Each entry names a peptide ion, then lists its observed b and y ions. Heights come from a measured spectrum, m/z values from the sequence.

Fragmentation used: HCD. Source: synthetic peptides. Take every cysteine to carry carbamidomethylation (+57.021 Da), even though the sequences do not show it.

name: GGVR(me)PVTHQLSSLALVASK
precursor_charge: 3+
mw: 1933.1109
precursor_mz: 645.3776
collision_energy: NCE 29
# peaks
147.113 : 8% "y1"
234.145 : 16% "y2"
305.182 : 17% "y3"
384.235 : 1% "b4"
404.250 : 8% "y4"
409.735 : 23% "b8²⁺"
473.764 : 100% "b9²⁺"
517.334 : 5% "y5"
530.307 : 39% "b10²⁺"
558.835 : 3% "y11²⁺"
573.823 : 16% "b11²⁺"
580.357 : 3% "b6"
588.372 : 11% "y6"
617.339 : 9% "b12²⁺"
627.364 : 8% "y12²⁺"
673.881 : 6% "b13²⁺"
681.404 : 17% "b7"
701.456 : 5% "y7"
709.399 : 59% "b14²⁺"
765.941 : 30% "b15²⁺"
775.949 : 3% "y15²⁺"
788.488 : 15% "y8"
815.475 : 10% "b16²⁺"
818.463 : 33% "b8"
850.994 : 6% "b17²⁺"
875.520 : 40% "y9"
946.522 : 2% "b9"
988.604 : 33% "y10"
1116.662 : 9% "y11"

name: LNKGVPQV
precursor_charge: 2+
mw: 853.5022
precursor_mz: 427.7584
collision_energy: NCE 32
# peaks
118.086 : 29% "y1"
228.134 : 34% "b2"
246.145 : 12% "y2"
305.190 : 7% "b6²⁺"
343.198 : 81% "y3"
356.229 : 14% "b3"
413.251 : 26% "b4"
512.319 : 100% "b5"
609.372 : 17% "b6"
627.382 : 10% "y6"
737.430 : 17% "b7"
741.425 : 10% "y7"

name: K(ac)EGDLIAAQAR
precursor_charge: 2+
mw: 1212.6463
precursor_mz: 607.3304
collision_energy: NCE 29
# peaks
175.119 : 7% "y1"
246.156 : 7% "y2"
300.155 : 33% "b2"
357.177 : 7% "b3"
374.215 : 11% "y3"
445.252 : 19% "y4"
472.204 : 17% "b4"
516.289 : 58% "y5"
585.288 : 11% "b5"
629.373 : 40% "y6"
698.372 : 4% "b6"
742.457 : 26% "y7"
769.409 : 2% "b7"
840.446 : 2% "b8"
857.484 : 10% "y8"
914.505 : 100% "y9"
1043.548 : 37% "y10"

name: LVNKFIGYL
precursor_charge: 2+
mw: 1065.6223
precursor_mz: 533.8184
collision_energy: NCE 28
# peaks
132.102 : 32% "y1"
213.160 : 34% "b2"
295.165 : 17% "y2"
327.203 : 4% "b3"
352.187 : 7% "y3"
386.739 : 2% "b7²⁺"
455.298 : 5% "b4"
465.271 : 3% "y4"
468.271 : 3% "b8²⁺"
477.276 : 2% "y8²⁺"
602.366 : 11% "b5"
612.339 : 5% "y5"
715.450 : 19% "b6"
740.434 : 9% "y6"
772.472 : 38% "b7"
854.477 : 100% "y7"
935.535 : 27% "b8"
953.545 : 17% "y8"

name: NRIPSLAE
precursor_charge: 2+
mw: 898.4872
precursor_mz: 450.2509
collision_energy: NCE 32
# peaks
148.060 : 91% "y1"
219.098 : 52% "y2"
241.148 : 2% "b4²⁺"
271.151 : 21% "b2"
284.664 : 4% "b5²⁺"
376.724 : 1% "b7²⁺"
384.235 : 19% "b3"
516.266 : 3% "y5"
568.320 : 67% "b5"
681.404 : 100% "b6"
752.441 : 42% "b7"

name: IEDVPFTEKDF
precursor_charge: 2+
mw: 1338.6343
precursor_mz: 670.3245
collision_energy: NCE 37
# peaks
166.086 : 13% "y1"
243.134 : 56% "b2"
281.113 : 3% "y2"
358.161 : 100% "b3"
409.208 : 27% "y3"
442.213 : 3% "y7²⁺"
538.251 : 7% "y4"
639.298 : 12% "y5"
786.367 : 7% "y6"
883.420 : 36% "y7"
982.488 : 3% "y8"
1097.515 : 2% "y9"
1226.558 : 3% "y10"

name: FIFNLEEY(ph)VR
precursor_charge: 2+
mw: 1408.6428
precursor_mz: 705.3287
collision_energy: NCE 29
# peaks
175.119 : 8% "y1"
261.160 : 47% "b2"
408.228 : 5% "b3"
517.217 : 6% "y3"
575.252 : 7% "y8²⁺"
646.260 : 30% "y4"
775.302 : 35% "y5"
888.386 : 39% "y6"
1002.429 : 43% "y7"
1149.498 : 100% "y8"

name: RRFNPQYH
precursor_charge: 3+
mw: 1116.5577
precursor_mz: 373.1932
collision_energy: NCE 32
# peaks
156.077 : 100% "y1"
157.108 : 3% "b2²⁺"
230.643 : 2% "b3²⁺"
272.629 : 9% "y4²⁺"
287.664 : 24% "b4²⁺"
319.140 : 12% "y2"
336.190 : 24% "b5²⁺"
400.220 : 84% "b6²⁺"
460.278 : 8% "b3"
481.751 : 6% "b7²⁺"
544.251 : 4% "y4"
799.432 : 9% "b6"

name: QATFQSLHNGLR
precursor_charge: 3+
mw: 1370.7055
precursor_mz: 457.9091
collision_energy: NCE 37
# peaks
175.119 : 44% "y1"
200.103 : 7% "b2"
288.203 : 4% "y2"
298.667 : 64% "y5²⁺"
345.224 : 35% "y3"
355.209 : 10% "y6²⁺"
398.725 : 15% "y7²⁺"
459.267 : 100% "y4"
462.754 : 5% "y8²⁺"
536.288 : 11% "y9²⁺"
586.812 : 1% "y10²⁺"
596.326 : 92% "y5"
599.304 : 2% "b11²⁺"
622.331 : 2% "y11²⁺"
709.410 : 29% "y6"
796.442 : 59% "y7"
924.501 : 21% "y8"
1071.569 : 4% "y9"

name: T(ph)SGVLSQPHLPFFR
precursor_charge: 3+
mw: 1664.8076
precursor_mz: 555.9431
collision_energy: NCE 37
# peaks
175.119 : 28% "y1"
322.187 : 3% "y2"
408.729 : 5% "y6²⁺"
457.256 : 20% "y7²⁺"
564.801 : 6% "y9²⁺"
566.309 : 100% "y4"
621.343 : 13% "y10²⁺"
670.877 : 3% "y11²⁺"
679.393 : 29% "y5"
816.452 : 12% "y6"
913.504 : 51% "y7"
1041.563 : 3% "y8"
1128.595 : 10% "y9"
1241.679 : 2% "y10"

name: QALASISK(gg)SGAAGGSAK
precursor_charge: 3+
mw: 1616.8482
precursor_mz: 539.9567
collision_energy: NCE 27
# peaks
147.113 : 7% "y1"
200.103 : 15% "b2"
218.150 : 3% "y2"
245.635 : 2% "y6²⁺"
281.153 : 2% "y7²⁺"
305.182 : 2% "y3"
313.187 : 11% "b3"
353.180 : 3% "y9²⁺"
362.203 : 4% "y4"
384.224 : 4% "b4"
419.225 : 26% "y5"
471.256 : 3% "b5"
474.249 : 27% "y10²⁺"
490.262 : 37% "y6"
517.765 : 53% "y11²⁺"
561.299 : 22% "y7"
574.307 : 18% "y12²⁺"
584.340 : 3% "b6"
617.823 : 40% "y13²⁺"
618.321 : 90% "y8"
653.341 : 46% "y14²⁺"
700.860 : 2% "b15²⁺"
705.353 : 100% "y9"
709.884 : 24% "y15²⁺"
736.379 : 1% "b16²⁺"
745.402 : 11% "y16²⁺"
947.490 : 7% "y10"
1034.522 : 13% "y11"
1147.607 : 1% "y12"

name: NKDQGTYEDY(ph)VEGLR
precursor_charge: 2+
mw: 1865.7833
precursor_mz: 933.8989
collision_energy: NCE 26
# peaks
175.119 : 68% "y1"
243.145 : 23% "b2"
345.224 : 69% "y3"
358.172 : 95% "b3"
486.231 : 19% "b4"
644.300 : 24% "b6"
807.363 : 23% "b7"
816.365 : 79% "y6"
876.877 : 100% "y14²⁺"
931.392 : 32% "y7"
1051.433 : 60% "b9"
1223.498 : 68% "y9"
1324.546 : 68% "y10"
1381.567 : 100% "y11"
1509.626 : 21% "y12"
1522.573 : 23% "b12"
1624.653 : 75% "y13"